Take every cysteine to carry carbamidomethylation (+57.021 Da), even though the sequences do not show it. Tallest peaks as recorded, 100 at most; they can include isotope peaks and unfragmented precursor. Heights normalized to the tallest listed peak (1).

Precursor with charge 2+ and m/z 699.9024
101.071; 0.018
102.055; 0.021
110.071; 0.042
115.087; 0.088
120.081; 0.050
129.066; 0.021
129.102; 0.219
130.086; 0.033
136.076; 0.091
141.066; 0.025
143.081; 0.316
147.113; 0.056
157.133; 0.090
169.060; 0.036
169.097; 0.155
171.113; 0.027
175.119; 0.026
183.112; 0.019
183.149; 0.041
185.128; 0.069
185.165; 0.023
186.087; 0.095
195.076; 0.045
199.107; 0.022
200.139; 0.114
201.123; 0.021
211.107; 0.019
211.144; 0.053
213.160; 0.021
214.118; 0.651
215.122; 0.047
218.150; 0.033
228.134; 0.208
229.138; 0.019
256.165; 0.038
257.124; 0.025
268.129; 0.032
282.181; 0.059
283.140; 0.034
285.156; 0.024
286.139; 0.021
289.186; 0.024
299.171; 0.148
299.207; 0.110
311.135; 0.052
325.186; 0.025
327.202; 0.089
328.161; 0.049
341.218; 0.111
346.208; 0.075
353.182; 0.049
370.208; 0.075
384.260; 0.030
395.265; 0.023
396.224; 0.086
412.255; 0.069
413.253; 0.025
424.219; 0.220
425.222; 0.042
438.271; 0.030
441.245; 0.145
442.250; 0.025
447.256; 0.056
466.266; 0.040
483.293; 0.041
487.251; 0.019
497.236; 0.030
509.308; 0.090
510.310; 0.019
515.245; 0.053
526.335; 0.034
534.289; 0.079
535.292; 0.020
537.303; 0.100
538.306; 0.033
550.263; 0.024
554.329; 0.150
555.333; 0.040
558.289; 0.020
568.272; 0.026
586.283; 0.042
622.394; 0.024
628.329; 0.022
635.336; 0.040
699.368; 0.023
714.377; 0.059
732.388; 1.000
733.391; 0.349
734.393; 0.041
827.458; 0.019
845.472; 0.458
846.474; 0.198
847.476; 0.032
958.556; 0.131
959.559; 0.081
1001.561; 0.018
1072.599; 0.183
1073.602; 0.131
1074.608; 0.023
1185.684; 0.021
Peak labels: y1 147.113, y2 218.150, y3 289.186, y4 346.208, y5 447.256, y6 534.289, y7 635.336, y8 732.388, y9 845.472, y10 958.556, y11 1072.599, y12 1185.684, b2 143.081, b3 214.118, b4 327.202, b5 441.245, b6 554.329, y1-H2O 129.102, y1-NH3 130.086, y2-H2O 200.139, y2-NH3 201.123, y8-H2O 714.377, y9-H2O 827.458, b5-NH3 424.219, b6-NH3 537.303, a2 115.087, a4 299.207, a5 413.253, a6 526.335, int GA-CO 101.071, int GA 129.066, int AL-CO 157.133, int PT-CO 171.113, int IP-CO 183.149, int AL 185.128, int PT 199.107, int IP 211.144, int LN 228.134, int AAL 256.165, int PTS-H2O 268.129, int PTS 286.139, int ALN 299.171, int LNI 341.218, int AALN 370.208, int ALNI 412.255, int NIIP 438.271, int PTSTGA 515.245, b3+i 215.122, int LN+i 229.138, b5-NH3+i 425.222, b5+i 442.250, y6+i 535.292, b6-NH3+i 538.306, b6+i 555.333, y8+i 733.391, y8+2i 734.393, y9+i 846.474, y9+2i 847.476, y10+i 959.559, y11+i 1073.602, y11+2i 1074.608
Candidate sequences: {"AAALNIIPTSTGAAK": "confident, 99%"}
Formula: C61H107N17O20
Precursor error: +1.7 ppm
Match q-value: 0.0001
From protein: Glyceraldehyde-3-phosphate dehydrogenase (gap, B5Y8H9)
Organism: Coprothermobacter proteolyticus

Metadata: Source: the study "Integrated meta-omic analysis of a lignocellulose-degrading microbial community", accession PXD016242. Experimental condition: organism: SEM1b microbial consortium (Ruminiclostridium thermocellum, Coprothermobacter proteolyticus, Methanothermobacter thermautotrophicus and others); material: cells from culture; medium: spruce cellulose medium; time: 23 h. Proteolysis: trypsin. Mass spectrometer Q Exactive, fragmentation HCD.